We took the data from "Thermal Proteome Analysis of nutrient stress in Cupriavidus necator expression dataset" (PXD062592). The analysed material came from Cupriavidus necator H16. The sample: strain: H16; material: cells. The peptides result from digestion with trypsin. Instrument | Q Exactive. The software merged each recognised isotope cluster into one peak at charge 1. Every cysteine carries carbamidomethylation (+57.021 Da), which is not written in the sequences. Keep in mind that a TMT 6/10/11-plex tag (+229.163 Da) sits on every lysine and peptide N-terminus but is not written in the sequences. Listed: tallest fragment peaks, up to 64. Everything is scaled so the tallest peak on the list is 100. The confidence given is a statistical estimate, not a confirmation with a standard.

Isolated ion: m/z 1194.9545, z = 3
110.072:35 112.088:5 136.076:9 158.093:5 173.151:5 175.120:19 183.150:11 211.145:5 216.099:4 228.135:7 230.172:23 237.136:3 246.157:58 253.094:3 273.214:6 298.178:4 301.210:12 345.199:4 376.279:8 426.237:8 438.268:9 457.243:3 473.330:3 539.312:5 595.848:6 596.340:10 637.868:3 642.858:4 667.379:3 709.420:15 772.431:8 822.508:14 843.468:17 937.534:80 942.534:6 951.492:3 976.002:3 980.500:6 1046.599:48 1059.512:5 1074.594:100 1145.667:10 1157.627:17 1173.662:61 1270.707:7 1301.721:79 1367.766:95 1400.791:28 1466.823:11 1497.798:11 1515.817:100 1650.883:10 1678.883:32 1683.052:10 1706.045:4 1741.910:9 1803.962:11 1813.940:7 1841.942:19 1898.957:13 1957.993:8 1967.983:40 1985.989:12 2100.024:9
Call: AHTGLLDHVQVDYYGSMVPISQVAAVGLADAR
Confidence: 99%
Precursor error: -2.4 ppm | Share of listed intensity explained: 93% | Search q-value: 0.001 | Protein: Ribosome-recycling factor (frr, Q0KA19) | Location: 33-64 | Species: Cupriavidus necator | Order not shown by the fragments: S21-Q22, A25-D30
Annotated peaks:
110.072 35 immonium H
112.088 5 immonium R-NH3
136.076 9 immonium Y
158.093 5 y1-NH3
173.151 5 n/a
175.120 19 y1
183.150 11 PI-CO internal
211.145 5 PI internal
216.099 4 SQ internal
228.135 7 VQ internal
230.172 23 intact tag
237.136 3 HV internal
246.157 58 y2
253.094 3 DH internal
273.214 6 a1
298.178 4 PIS internal
301.210 12 b1
345.199 4 n/a
376.279 8 n/a
426.237 8 PISQ internal
438.268 9 b2
457.243 3 n/a
473.330 3 n/a
539.312 5 b3
595.848 6 n/a
596.340 10 b4
637.868 3 n/a
642.858 4 b10-NH3(2+)
667.379 3 n/a
709.420 15 b5
772.431 8 y8
822.508 14 b6
843.468 17 y9
937.534 80 b7
942.534 6 y10
951.492 3 n/a
976.002 3 n/a
980.500 6 n/a
1046.599 48 a8
1059.512 5 n/a
1074.594 100 b8
1145.667 10 a9
1157.627 17 y12
1173.662 61 b9
1270.707 7 y13
1301.721 79 b10
1367.766 95 y14
1400.791 28 b11
1466.823 11 y15
1497.798 11 b12-H2O
1515.817 100 b12
1650.883 10 a13
1678.883 32 b13
1683.052 10 n/a
1706.045 4 n/a
1741.910 9 y18
1803.962 11 n/a
1813.940 7 a14
1841.942 19 b14
1898.957 13 b15
1957.993 8 a16
1967.983 40 b16-H2O
1985.989 12 b16
2100.024 9 b17-NH3